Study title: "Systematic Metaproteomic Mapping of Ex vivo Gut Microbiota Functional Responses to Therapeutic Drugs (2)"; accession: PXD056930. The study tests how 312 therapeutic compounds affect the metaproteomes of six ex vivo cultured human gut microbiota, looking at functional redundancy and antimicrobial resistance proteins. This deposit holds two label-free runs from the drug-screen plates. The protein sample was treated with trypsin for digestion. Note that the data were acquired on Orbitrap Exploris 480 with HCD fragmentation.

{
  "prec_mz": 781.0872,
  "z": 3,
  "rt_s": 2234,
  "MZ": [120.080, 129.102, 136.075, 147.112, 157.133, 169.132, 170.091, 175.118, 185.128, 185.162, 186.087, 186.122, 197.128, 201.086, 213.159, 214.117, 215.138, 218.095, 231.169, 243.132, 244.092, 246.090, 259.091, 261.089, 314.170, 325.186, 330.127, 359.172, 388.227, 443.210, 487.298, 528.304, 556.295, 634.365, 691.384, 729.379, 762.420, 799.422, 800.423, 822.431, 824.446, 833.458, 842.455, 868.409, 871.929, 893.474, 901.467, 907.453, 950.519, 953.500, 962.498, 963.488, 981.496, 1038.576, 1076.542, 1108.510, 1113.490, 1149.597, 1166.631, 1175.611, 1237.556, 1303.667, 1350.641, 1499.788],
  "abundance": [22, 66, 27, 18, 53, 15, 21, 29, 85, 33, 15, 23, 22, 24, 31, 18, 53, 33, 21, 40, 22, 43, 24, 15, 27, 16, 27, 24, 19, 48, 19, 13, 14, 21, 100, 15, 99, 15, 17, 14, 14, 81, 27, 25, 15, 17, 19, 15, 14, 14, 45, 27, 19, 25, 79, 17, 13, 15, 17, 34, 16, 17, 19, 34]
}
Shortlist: {"IAEEIGKTPVQVNEAAGFVVNR": 0.99}
Formula: C103H169N29O33
Mass error: -1.7 ppm
Bond coverage: 16 of 21
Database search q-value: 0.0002
Neutral mass: 2340.240 Da
Assigned peaks: {"immonium F": 120.080, "a2": 157.133, "int. PV-CO": 169.132, "y1": 175.118, "b2": 185.128, "int. GK": 186.122, "int. PV": 197.128, "int. AE": 201.086, "int. VN": 214.117, "int. EI-CO": 215.138, "int. EI": 243.132, "int. NE": 244.092, "int. EE": 259.091, "b3": 314.170, "int. PVQ": 325.186, "int. AEE": 330.127, "y3": 388.227, "b4": 443.210, "y4": 487.298, "b5": 556.295, "y5": 634.365, "y6": 691.384, "y7": 762.420, "b8-H2O": 824.446, "y8": 833.458, "b8": 842.455, "y17 2+": 893.474, "y9": 962.498, "b10": 1038.576, "y10": 1076.542, "b11-NH3": 1149.597, "b11": 1166.631, "y11": 1175.611, "y12": 1303.667, "y14": 1499.788}